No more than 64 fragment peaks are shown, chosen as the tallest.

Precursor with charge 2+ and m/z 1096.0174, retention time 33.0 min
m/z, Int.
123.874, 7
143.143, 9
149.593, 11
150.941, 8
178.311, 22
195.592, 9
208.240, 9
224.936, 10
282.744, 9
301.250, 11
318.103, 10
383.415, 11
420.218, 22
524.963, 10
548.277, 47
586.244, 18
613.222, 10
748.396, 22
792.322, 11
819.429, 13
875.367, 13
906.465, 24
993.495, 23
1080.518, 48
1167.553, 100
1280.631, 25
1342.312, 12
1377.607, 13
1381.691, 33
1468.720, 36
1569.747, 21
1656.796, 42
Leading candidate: TTSSSASTSTLSSSSATVGASSAR
Confidence: high
Alternatives: -
Molecular formula: C84H147N27O41; Monoisotopic mass: 2190.0248 Da; Explained intensity: 70%; Bond coverage: 13 of 23; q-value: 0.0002; Neutral mass: 2190.020 Da; Order not shown by the fragments: T1-A6, T17-V18, G19-A20, S21-R24
Marked peaks: 420.218 = y4; 548.277 = y6; 748.396 = y8; 792.322 = b9-H2O; 819.429 = y9; 906.465 = y10; 993.495 = y11; 1080.518 = y12; 1167.553 = y13; 1280.631 = y14; 1381.691 = y15; 1468.720 = y16; 1569.747 = y17; 1656.796 = y18

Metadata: Organisms in this study: Yarrowia lipolytica and Rhodotorula toruloides. Recorded for this sample: strain: IFO0880; material: cells; method: label-free data-dependent acquisition, Orbitrap Fusion Lumos. The proteins had been digested by trypsin. The experiment used HCD for fragmentation.